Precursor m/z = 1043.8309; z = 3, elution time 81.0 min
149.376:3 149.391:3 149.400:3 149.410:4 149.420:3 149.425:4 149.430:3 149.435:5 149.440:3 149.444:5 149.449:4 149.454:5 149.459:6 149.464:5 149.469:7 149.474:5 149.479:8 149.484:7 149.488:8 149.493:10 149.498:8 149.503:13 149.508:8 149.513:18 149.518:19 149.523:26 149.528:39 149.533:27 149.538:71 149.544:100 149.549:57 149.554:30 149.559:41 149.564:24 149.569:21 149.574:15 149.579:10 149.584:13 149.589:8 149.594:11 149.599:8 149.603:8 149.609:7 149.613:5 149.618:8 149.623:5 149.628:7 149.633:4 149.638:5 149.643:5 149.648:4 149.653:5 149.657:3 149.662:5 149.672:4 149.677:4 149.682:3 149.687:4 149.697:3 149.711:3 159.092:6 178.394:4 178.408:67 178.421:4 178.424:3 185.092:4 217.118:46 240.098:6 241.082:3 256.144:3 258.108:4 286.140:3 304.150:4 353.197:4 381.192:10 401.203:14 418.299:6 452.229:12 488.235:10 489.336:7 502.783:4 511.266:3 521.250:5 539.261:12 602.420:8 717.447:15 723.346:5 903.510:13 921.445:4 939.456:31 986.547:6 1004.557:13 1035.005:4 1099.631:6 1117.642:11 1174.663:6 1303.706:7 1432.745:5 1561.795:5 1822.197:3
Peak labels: y2+ +PT 217.118, y3+ +S 304.150, y4+ +P 401.203, y5+ +S 488.235, y9+ 939.456, b1+ +[TMTpro]-L 418.299, b2+ +A 489.336, b3+ +L 602.420, b4+ +D 717.447, b6+ +GE 903.510, b7+ +T 1004.557, b8+ +L 1117.642, b9+ +G 1174.663, b10+ +E 1303.706, b11+ +E 1432.745, b12+ +E 1561.795, y3-H2O+ 286.140, y9-H2O+ 921.445, b7-H2O+ 986.547, b8-H2O+ 1099.631, imm. W 159.092
Candidate peptides:
1. [TMTpro]-LALDGETLGEEEQEDEQPPWASPSPT (0.99)
Modifications: a TMTpro tag on the N-terminus
Formula: C129[13C]7H206N30[15N]2O52
Bonds covered: 16 of 25
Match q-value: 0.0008
Source protein: Protein scribble homolog (SCRIB, Q14160)
Position in protein: 1416-1441
Taxon: Homo sapiens
Precursor neutral mass: 3128.471 Da
Specificity: one end was not made by the enzyme

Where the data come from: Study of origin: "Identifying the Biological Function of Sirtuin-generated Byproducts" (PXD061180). organism=Homo sapiens. Peptides were produced with trypsin as the protease. Run on Orbitrap Fusion Lumos, fragmented with HCD.